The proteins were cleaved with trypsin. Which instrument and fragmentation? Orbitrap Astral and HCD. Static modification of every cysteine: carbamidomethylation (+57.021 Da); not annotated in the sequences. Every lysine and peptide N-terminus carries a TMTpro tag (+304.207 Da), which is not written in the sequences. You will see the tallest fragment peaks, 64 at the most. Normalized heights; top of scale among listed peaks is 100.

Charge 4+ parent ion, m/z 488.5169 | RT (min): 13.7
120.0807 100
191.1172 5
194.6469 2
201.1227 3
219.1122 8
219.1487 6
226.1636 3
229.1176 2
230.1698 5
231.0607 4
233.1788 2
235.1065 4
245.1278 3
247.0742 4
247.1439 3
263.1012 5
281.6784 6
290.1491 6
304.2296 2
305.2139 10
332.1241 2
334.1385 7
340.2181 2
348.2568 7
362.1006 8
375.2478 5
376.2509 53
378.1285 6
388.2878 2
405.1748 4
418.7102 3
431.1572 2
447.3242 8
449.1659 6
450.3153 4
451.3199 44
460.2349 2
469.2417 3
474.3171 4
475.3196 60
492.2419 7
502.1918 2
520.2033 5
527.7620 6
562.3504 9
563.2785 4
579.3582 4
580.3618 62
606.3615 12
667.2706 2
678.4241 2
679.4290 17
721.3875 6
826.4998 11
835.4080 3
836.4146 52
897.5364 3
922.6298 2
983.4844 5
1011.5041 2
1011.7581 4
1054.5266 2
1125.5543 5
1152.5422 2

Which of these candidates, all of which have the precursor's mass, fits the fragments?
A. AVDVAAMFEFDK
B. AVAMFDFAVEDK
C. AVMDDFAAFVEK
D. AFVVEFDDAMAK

C, i.e. AVMDDFAAFVEK. Looking at matched b and y ions, we get 4 for A, 4 for B, 15 for C and 3 for D.

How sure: very strong
Peaks accounted for: y1 = 451.3199; y1^2+ = 226.1636; y2 = 580.3618; y3 = 679.4290; y3^2+ = 340.2181; y4 = 826.4998; y5 = 897.5364; b1 = 376.2509; b2 = 475.3196; b3 = 606.3615; b4 = 721.3875; b5 = 836.4146; b6 = 983.4844; b7 = 1054.5266; b8 = 1125.5543; y2-18 = 562.3504; y2-18^2+ = 281.6784; a1 = 348.2568; a2 = 447.3242; internal FA-28 = 191.1172; internal VE-28 = 201.1227; internal FA = 219.1122; internal FV-28 = 219.1487; internal VE = 229.1176; internal DD = 231.0607; internal DF-28 = 235.1065; internal MD = 247.0742; internal FV = 247.1439; internal DF = 263.1012; internal FAA = 290.1491; internal DFA = 334.1385; internal MDD = 362.1006; internal DDF = 378.1285; internal DFAA = 405.1748; internal DDFA = 449.1659; imm. F = 120.0807; whole tag = 305.2139